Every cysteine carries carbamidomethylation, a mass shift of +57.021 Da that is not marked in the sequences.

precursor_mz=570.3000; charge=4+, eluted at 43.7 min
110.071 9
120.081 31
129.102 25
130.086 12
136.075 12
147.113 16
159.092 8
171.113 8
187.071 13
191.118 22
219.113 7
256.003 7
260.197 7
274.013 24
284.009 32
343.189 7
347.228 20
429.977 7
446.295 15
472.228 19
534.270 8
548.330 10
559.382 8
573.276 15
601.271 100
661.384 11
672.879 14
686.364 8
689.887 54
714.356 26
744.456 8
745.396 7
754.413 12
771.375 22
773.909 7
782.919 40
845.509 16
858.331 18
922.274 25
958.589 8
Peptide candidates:
1. RWEELGEGPEHLTGQLVSLK, 0.99
Monoisotopic mass: 2277.1753 Da
Precursor mass error: -2.0 ppm
Bond coverage: 16 of 19
Source protein: KICSTOR complex protein ITFG2 (ITFG2, Q969R8)
Species: Homo sapiens
Neutral mass: 2277.171 Da
Order taken from the database: R1-W2, P9-E10, G14-Q15
Interpreted peaks:
110.071 9 imm(H)
120.081 31 ?
129.102 25 y1-H2O
130.086 12 y1-NH3
136.075 12 ?
147.113 16 y1
159.092 8 imm(W)
171.113 8 internal LG
187.071 13 internal GE
191.118 22 ?
219.113 7 ?
256.003 7 ?
260.197 7 y2
274.013 24 ?
284.009 32 ?
343.189 7 b2
347.228 20 y3
429.977 7 ?
446.295 15 y4
472.228 19 b3
534.270 8 ?
548.330 10 y10++
559.382 8 y5
573.276 15 a4
601.271 100 b4
661.384 11 y12++
672.879 14 ?
686.364 8 a5
689.887 54 y13++
714.356 26 b5
744.456 8 y7
745.396 7 y14-H2O++
754.413 12 y14++
771.375 22 b6
773.909 7 y15-H2O++
782.919 40 y15++
845.509 16 y8
858.331 18 ?
922.274 25 ?
958.589 8 y9

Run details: Taxon: Homo sapiens. MS/MS fragmentation: HCD.